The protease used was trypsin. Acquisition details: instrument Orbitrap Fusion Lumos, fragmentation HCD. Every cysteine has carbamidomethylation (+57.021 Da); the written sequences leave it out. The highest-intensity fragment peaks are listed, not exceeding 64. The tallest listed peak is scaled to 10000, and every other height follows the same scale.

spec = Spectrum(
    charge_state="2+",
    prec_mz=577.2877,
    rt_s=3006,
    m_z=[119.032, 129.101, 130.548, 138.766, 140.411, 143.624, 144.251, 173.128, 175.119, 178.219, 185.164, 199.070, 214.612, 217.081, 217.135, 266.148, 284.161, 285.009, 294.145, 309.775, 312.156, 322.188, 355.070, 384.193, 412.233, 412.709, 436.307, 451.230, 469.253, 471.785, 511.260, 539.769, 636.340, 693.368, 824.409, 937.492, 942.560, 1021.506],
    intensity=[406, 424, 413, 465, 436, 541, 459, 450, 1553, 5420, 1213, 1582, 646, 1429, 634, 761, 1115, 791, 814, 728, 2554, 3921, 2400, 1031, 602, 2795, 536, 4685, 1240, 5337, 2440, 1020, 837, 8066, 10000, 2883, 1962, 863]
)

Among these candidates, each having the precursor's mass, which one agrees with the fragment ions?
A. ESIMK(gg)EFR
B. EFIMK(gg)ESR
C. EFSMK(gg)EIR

A

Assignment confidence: high, 99%
Ions assigned:
175.119	y1
199.070	b2-18
217.081	b2
312.156	b3-18
322.188	y2
412.709	y5^2+
451.230	y3
469.253	y6^2+
693.368	y4
824.409	y5
937.492	y6